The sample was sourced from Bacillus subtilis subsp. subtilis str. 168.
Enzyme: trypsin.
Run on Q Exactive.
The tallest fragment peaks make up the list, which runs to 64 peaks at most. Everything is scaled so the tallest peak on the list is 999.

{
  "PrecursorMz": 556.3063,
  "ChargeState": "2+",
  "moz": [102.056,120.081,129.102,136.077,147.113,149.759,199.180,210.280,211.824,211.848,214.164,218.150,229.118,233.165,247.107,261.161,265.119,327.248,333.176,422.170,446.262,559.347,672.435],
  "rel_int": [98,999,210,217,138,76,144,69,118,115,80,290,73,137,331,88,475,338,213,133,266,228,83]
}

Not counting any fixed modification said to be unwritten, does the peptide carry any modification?
None.

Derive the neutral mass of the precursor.
1110.598 Da, calculated as (m/z − 1.00728) × 2.

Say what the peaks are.
102.056 = a1, 120.081 = Imm-F, 129.102 = y1-18, 136.077 = Imm-Y, 147.113 = y1, 218.150 = y2, 229.118 = LD internal, 233.165 = FL-28 internal, 261.161 = FL internal, 265.119 = a2, 333.176 = y3, 422.170 = b3-18, 446.262 = y4, 559.347 = y5, 672.435 = y6

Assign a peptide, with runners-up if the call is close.
#1 EYFLILDAK (0.99)

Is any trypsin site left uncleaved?
No missed sites.

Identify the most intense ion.
What appears at m/z 120.081 is Imm-F, namely the immonium ion of phenylalanine.